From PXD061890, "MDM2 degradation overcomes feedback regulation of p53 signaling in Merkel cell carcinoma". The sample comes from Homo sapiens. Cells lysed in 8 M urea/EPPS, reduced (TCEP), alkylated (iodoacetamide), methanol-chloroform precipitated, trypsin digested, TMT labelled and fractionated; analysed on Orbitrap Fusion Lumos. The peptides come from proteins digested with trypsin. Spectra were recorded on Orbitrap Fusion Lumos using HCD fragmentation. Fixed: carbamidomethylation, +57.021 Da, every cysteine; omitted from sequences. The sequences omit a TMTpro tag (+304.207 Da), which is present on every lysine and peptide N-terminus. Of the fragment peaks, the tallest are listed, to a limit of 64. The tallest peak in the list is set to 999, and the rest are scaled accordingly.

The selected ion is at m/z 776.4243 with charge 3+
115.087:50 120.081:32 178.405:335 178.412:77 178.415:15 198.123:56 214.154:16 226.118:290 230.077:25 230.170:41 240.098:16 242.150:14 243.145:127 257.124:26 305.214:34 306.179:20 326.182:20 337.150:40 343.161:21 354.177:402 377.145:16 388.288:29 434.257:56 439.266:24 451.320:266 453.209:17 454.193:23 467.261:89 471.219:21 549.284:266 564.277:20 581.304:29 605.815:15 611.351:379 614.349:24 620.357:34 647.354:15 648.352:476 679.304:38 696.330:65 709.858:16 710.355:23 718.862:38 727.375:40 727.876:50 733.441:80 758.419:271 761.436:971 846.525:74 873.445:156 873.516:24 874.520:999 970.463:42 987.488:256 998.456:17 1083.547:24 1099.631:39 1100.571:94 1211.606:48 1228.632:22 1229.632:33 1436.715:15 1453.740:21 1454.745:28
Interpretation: EDVLLPQQLNDFCK
Match confidence: 0.99
PTMs: only the fixed ones
Monoisotopic mass: 2326.2488 Da
Precursor mass error: +1.0 ppm
Bonds covered: 12 of 13
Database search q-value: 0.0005
Protein match: Secretion-regulating guanine nucleotide exchange factor (SERGEF, Q9UGK8)
Neutral mass: 2326.251 Da
Order taken from the database: P6-Q7
Annotation: b5 874.520, b4 761.436, b3 648.352, int(PQQ) 354.177, y2 611.351, int(PQ) 226.118, y3 758.419, y1 451.320, b2 549.284, y5 987.488, y4 873.445, y6 1100.571, int(LPQQ) 467.261, a4 733.441, a5 846.525, int(PQQLND) 696.330, b1 434.257, int(PQ-CO) 198.123, y9++ M+1 727.876, y7-NH3 1211.606, y5-NH3 970.463, y9++ 727.375, b7 1099.631, y9-NH3++ 718.862, a3 620.357, cleaved tag 305.214, F immonium 120.081, int(PQQLN) 581.304, y9 M+1 1454.745, int(QQ) 257.124, int(ND) 230.077, y6-NH3 1083.547, y7 1228.632, y9 1453.740, int(LND) 343.161, int(QLND) 471.219, y2++ 306.179, int(QL-CO) 214.154, int(NDF) 377.145, y7-H2O++ 605.815, y9-NH3 1436.715, int(QL) 242.150